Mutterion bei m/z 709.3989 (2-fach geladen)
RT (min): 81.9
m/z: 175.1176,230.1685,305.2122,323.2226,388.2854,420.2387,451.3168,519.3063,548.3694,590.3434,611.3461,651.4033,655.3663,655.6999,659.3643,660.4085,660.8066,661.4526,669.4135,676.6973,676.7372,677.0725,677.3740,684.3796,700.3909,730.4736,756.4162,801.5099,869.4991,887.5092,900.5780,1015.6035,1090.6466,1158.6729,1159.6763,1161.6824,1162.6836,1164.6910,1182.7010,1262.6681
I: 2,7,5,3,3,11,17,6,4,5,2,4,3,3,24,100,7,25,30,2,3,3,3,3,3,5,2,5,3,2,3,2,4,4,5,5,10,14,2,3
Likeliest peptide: (+304.21)-DVAS(+79.97)PLK(+304.21)
Certainty: 0.99
Chemical formula: C48[13C]14H107N10[15N]4O20P | Calculated monoisotopic mass: 1416.7875 Da | Explained intensity: 62% | Order not shown by the fragments: P5-L6
Ions assigned: cleaved tag 305.2122, b1 420.2387, y1 451.3168, b2 519.3063, b3 590.3434, b4-H3PO4 659.3643, parent-H3PO4^2 660.4085, y3 661.4526, parent-H2O^2 700.3909, y4-H3PO4 730.4736, b5-H3PO4 756.4162, y5-H3PO4 801.5099, b6-H3PO4 869.4991, y6-H3PO4 900.5780

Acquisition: Experimental condition: fraction: 6. Protein cleavage by trypsin. Fragmentation: HCD.